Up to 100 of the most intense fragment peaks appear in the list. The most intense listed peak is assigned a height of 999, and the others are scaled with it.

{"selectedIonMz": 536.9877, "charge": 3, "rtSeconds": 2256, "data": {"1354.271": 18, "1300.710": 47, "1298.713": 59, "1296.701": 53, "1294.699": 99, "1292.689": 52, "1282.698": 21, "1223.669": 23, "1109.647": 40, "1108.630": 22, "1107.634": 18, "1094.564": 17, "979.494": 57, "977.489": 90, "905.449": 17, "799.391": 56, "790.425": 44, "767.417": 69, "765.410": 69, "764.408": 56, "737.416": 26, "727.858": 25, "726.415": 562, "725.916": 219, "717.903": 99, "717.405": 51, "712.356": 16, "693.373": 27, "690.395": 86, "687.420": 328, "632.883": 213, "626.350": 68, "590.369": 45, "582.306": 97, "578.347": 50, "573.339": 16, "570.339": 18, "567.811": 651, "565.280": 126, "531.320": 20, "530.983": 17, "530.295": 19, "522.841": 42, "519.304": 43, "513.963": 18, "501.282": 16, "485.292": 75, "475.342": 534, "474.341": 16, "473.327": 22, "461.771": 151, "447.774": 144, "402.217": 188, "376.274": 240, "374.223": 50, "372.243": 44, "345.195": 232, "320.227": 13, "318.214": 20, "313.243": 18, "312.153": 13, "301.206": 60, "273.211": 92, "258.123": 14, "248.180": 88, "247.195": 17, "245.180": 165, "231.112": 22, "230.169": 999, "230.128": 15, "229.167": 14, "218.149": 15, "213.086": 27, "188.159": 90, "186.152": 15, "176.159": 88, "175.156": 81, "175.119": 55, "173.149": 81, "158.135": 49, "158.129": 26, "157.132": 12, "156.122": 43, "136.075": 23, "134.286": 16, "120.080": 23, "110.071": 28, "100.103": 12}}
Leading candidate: (+229.16)-DGYK(+229.16)PDVK(+229.16) - 99%
PTMs: a TMT 6/10/11-plex tag on the N-terminus, a TMT 6/10/11-plex tag on K4 and a TMT 6/10/11-plex tag on K8; Elemental formula: C65[13C]12H124N13[15N]3O20; Calculated monoisotopic mass: 1607.9491 Da; Explained intensity: 51%; Cleavages seen: 7 of 7; Source protein: U4/U6.U5 tri-snRNP-associated protein 1 (Sart1, Q9Z315); Location: 708-715; Taxon: Mus musculus; Neutral mass: 1607.941 Da
Peak identities: whole tag = 230.17, b_6++ = 567.81, y_2 = 475.34, y_4 = 687.42, y_1 = 376.27, b_1 = 345.20, y_7++ = 632.88, b_2 = 402.22, b_4++ = 461.77, b_3 = 565.28, internal-GYK(+229.16) = 578.35, a_2 = 374.22, y_3 = 590.37, y_5++ = 522.84, imm. Y = 136.08, precursor-H2O+++ isotope = 531.32, internal-K(+229.16)PD = 570.34, precursor-H2O+++ = 530.98, y_3-NH3 = 573.34, internal-PDV = 312.15

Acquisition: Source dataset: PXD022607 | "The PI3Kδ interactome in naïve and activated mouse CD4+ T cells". Species of origin: Mus musculus. Experimental condition: material: CD4+ T cell blasts; extract: streptavidin affinity purification; mixed: p110δ-AviTag vs control pull-down, unstimulated vs TCR-stimulated. For digestion, trypsin was used. The fragmentation method was HCD, and the measurements were made on Q Exactive Plus.